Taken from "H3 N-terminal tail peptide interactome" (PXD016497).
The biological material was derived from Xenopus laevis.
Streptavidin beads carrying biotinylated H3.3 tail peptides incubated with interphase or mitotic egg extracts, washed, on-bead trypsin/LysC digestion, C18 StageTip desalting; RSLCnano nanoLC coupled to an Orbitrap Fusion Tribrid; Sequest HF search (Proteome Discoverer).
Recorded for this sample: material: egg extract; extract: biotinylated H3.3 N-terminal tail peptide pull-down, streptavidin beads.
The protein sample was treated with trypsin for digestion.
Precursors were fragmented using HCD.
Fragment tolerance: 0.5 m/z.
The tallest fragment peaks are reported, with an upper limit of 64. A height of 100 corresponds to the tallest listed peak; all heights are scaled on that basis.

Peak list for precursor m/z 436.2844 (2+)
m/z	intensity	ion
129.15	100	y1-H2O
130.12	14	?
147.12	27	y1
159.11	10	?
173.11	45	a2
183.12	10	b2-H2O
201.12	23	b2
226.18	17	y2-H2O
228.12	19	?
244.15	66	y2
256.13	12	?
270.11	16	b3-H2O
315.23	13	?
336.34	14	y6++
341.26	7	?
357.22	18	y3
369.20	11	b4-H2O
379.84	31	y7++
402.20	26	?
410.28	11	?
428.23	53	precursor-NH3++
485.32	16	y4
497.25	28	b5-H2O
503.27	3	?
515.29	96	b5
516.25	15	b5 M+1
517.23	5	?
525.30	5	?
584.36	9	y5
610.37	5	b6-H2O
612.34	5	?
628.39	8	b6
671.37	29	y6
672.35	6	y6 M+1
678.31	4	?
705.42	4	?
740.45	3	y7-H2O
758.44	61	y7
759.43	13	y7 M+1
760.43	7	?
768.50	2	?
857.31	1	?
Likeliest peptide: ISSVKIPK
How sure: 0.99
Close rivals: none
Mods: none
Chemical formula: C40H74N10O11
Theoretical neutral mass: 870.5539 Da
Error: +0.5 ppm
Explained intensity: 83%
Cleavages seen: 7 of 7
From protein: 60S ribosomal protein L6 (rpl6.L, A0A1L8I1W4)
Position in protein: 173-180
Species: Xenopus laevis
Precursor neutral mass: 870.554 Da
Stretches of unproven order: none